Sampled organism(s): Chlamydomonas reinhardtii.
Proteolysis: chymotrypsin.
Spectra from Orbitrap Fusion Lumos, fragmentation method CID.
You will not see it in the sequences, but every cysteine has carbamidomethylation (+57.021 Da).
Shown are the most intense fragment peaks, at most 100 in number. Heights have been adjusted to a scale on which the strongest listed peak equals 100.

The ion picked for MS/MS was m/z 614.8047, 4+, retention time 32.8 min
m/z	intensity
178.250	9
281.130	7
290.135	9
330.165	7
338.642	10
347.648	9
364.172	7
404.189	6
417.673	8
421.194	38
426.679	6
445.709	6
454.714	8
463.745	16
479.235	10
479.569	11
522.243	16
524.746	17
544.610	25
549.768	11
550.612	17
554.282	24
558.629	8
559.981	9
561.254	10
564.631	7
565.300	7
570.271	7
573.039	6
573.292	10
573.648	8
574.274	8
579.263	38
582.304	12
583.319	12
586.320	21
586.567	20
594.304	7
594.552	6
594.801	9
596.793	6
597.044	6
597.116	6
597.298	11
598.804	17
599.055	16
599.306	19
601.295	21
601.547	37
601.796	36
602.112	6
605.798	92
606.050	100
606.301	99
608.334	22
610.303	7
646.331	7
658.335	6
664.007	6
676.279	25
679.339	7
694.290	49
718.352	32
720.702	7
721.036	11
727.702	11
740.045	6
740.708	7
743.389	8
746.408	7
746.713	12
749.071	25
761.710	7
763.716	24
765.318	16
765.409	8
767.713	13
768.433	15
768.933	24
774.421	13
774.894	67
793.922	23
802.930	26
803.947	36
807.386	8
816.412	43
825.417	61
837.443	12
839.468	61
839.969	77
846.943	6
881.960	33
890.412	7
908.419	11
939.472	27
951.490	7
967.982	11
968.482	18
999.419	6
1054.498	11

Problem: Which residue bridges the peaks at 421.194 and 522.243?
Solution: The spacing of 101.049 matches threonine (T), whose residue mass is 101.048.

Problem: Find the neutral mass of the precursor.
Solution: Computed: 2455.190 Da. Method: (m/z − 1.00728) × 4.

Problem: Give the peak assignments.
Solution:
ion	m/z
y6-H2O++	281.130
y6++	290.135
int. TLD	330.165
y7-H2O++	338.642
y7++	347.648
y3	364.172
y8++	404.189
b8-H2O++	417.673
y4	421.194
b8++	426.679
y9-H2O++	445.709
y9++	454.714
b14+++	479.235
b14+++ iso1	479.569
y5	522.243
b16+++	550.612
y6-H2O	561.254
y17+++	564.631
y6	579.263
y23++++	597.044
y23++++ iso1	597.298
prec-CH4SO++++	598.804
prec-CH4SO++++ iso1	599.055
prec-CH4SO++++ iso2	599.306
prec-H2O++++	610.303
y7-H2O	676.279
b20+++	679.339
y7	694.290
b14++	718.352
y22+++	746.713
b7	765.318
y15-H2O++	765.409
b23+++	767.713
y15++	774.421
b15++	774.894
y16-H2O++	793.922
y16++	802.930
b16-H2O++	816.412
b16++	825.417
y17-H2O++	837.443
b17++	881.960
y9-H2O	890.412
y9	908.419
b18++	939.472
b19++	967.982
b19++ iso1	968.482

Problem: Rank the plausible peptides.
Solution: AM[Oxidation]TRDSSSGGSIRLITLDGTGAHH
Reliability: 0.99